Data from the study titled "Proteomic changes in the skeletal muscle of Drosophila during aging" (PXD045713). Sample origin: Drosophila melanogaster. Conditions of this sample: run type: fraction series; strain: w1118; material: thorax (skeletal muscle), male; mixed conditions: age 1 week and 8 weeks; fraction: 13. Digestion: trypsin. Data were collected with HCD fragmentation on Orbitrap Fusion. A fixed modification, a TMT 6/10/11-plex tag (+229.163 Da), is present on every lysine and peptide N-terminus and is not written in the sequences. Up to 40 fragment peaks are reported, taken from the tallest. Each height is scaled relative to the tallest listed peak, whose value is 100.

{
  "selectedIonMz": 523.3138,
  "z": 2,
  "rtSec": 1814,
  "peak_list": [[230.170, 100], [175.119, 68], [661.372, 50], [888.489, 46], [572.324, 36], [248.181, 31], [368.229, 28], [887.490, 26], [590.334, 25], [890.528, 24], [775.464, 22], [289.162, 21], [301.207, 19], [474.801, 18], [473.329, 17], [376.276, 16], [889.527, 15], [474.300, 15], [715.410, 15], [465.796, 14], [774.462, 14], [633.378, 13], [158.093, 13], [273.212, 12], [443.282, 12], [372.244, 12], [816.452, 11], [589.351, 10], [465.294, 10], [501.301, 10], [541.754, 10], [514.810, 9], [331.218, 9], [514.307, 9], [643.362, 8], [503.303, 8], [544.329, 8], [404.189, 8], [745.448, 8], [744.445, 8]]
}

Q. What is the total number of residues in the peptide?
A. 8 residues in total.

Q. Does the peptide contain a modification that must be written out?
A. No, none.

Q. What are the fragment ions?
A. {"y1 +R": 175.119, "y7": 715.410, "b1 +T": 331.218, "b3 +AT": 503.303, "b4 +S": 590.334, "b5 +A": 661.372, "y1-NH3": 158.093, "y3-NH3": 368.229, "b4-H2O": 572.324, "b5-H2O": 643.362, "a5": 633.378, "parent-H2O++": 514.307, "cleaved tag": 230.170, "parent-H2O++ 13C": 514.810}

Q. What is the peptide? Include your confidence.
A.
- TATSAPLR 99%

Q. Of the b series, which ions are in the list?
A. b1, b3, b4 and b5.

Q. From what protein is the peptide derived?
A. LD36945p (Dmel\CG16812, Q9VK18), residues 397 to 404.

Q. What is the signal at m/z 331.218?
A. m/z 331.218 is labelled b1, which refers to the first residue (T), charge 1+.

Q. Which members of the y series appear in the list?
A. y1 and y7.